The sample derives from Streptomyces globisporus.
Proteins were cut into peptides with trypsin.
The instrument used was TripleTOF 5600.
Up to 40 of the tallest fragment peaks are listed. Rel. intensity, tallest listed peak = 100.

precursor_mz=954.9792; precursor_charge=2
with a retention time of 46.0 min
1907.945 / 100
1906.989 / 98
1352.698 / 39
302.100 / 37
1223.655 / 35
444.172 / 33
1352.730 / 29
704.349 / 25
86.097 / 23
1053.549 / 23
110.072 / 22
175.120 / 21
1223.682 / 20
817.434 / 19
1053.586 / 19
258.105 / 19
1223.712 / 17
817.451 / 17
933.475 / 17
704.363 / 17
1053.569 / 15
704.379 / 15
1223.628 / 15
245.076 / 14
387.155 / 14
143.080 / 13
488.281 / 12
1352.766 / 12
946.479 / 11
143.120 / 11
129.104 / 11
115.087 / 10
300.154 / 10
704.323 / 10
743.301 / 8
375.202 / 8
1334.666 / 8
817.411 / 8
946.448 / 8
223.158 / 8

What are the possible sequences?
(+43.01)-VDEGIEGLVHISELAER (prob. 0.85)

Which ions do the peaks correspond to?
- imm(L/I), 86.097
- imm(H), 110.072
- a1, 115.087
- b1, 143.080
- y1, 175.120
- b2, 258.105
- int EGI, 300.154
- int DEG, 302.100
- y3, 375.202
- b3, 387.155
- b4, 444.172
- y4, 488.281
- y6, 704.363
- y7, 817.434
- parent-NH3 2+, 946.479
- y9, 1053.569
- y11, 1223.682
- y12, 1352.730

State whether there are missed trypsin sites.
The peptide contains none.

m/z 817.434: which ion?
The identity of the m/z 817.434 peak is y7: the last 7 residues (ISELAER), charge 1+.